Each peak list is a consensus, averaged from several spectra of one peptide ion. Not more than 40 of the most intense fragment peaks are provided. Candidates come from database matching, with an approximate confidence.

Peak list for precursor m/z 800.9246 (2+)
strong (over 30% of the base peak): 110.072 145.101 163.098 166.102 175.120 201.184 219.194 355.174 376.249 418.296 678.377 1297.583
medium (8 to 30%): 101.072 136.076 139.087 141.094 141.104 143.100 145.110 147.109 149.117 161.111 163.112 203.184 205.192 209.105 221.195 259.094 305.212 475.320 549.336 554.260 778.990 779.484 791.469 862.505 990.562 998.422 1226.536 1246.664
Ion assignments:
* 355.174 = y3 +HAQ
* 418.296 = b1 +(itraq8)-L
* 549.336 = b2 +M
* 678.377 = b3 +E
* 791.469 = b4 +I
* 862.505 = b5 +A
* 990.562 = b6 +Q
* 1246.664 = b8 +QQ
* 101.072 = Q immonium
* 110.072 = H immonium
* 305.212 = intact tag
Likeliest peptide: (itraq8)-LMEIAQQQHAQ 99%
Modified residues: an iTRAQ 8-plex tag on the N-terminus
Formula: C61[13C]7H113N20[15N]O21S
Calculated mass: 1599.8346 Da
Intensity explained: 30%
Protein match: Chaperone protein DnaK (dnaK, P0A6Y8)
Residues whose order the peaks leave open: H9-Q11

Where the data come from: The sample is from Escherichia coli. Precursor fragmentation: HCD.